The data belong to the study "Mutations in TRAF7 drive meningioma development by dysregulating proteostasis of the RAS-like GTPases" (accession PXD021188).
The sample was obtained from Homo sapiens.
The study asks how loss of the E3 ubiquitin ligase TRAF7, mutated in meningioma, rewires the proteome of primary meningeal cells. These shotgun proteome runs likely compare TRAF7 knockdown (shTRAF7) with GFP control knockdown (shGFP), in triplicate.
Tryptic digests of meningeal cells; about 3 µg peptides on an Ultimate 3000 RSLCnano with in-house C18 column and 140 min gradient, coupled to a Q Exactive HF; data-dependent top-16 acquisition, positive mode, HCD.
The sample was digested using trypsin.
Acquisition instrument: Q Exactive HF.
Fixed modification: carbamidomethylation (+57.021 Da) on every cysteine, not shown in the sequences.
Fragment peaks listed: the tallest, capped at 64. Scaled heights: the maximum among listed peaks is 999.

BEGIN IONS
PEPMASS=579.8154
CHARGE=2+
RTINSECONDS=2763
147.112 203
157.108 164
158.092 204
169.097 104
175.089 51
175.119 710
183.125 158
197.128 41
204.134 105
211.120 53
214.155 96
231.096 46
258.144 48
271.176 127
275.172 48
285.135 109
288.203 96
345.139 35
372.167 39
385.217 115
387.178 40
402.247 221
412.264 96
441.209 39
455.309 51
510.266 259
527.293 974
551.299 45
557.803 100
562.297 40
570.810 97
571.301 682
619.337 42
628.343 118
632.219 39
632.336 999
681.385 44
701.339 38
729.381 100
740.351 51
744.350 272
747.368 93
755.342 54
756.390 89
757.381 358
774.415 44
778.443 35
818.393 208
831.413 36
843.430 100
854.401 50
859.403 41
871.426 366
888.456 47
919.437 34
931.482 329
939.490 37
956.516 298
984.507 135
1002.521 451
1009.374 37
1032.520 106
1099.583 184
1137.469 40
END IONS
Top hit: RALADTENLR - 99%
PTMs: none
Theoretical neutral mass: 1157.6153 Da
Error: +0.8 ppm
Bond coverage: 9 of 9
Protein match: GrpE protein homolog 1, mitochondrial (GRPEL1, Q9HAV7)
Residues: 80-89
Species: Homo sapiens
Order not fixed by the main ion series: none
Peak identities:
y(1)-H2O: 157.108
y(1)-NH3: 158.092
y(1): 175.119
b(2)-NH3: 211.120
internal TE: 231.096
y(2)-NH3: 271.176
y(2): 288.203
internal TEN: 345.139
y(3)-NH3: 385.217
y(3): 402.247
b(4): 412.264
b(5)-NH3: 510.266
b(5): 527.293
prec-H2O++: 570.810
prec-NH3++: 571.301
b(6): 628.343
y(5): 632.336
b(7)-NH3: 740.351
y(6): 747.368
b(7): 757.381
y(7): 818.393
a(8): 843.430
b(8)-NH3: 854.401
b(8): 871.426
y(8): 931.482
a(9): 956.516
b(9): 984.507
y(9): 1002.521